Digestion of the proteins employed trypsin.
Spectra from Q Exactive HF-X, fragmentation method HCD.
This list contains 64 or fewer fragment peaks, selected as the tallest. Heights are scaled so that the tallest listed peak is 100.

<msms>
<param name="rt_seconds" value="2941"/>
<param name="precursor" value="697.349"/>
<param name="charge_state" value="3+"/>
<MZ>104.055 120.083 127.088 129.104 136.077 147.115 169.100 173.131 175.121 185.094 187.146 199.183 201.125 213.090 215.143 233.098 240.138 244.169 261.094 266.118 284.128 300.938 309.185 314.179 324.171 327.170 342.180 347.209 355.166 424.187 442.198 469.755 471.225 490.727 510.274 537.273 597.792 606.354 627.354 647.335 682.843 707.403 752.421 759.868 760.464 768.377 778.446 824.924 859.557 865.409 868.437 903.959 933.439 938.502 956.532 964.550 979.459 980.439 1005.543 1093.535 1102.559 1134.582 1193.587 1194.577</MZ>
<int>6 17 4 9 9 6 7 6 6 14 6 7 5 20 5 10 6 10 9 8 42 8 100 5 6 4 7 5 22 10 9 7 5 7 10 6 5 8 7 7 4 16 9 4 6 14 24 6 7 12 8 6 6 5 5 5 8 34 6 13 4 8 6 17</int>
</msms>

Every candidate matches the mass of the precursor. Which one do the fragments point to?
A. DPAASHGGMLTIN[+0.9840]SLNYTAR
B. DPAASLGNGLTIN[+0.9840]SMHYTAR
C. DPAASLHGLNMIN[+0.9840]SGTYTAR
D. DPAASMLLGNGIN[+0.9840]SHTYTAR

B fits best. Counting the matched b and y ions gives 10 for A, 18 for B, 11 for C and 10 for D.

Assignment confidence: 99%
Peak annotations:
175.12: y1
347.21: y3
510.27: y4
647.34: y5
324.17: y5^2
865.41: y7
980.44: y8
490.73: y8^2
1194.58: y10
597.79: y10^2
682.84: y12^2
768.38: y14^2
824.92: y15^2
868.44: y16^2
903.96: y17^2
213.09: b2
284.13: b3
355.17: b4
442.20: b5
759.87: y14-17^2
266.12: b3-18
424.19: b5-18
537.27: b6-18
185.09: a2
327.17: a4
169.10: int PA
173.13: int SL-28
187.15: int LT-28
201.13: int SL
215.14: int LT
240.14: int PAA
342.18: int LGNG
104.06: imm(M)
136.08: imm(Y)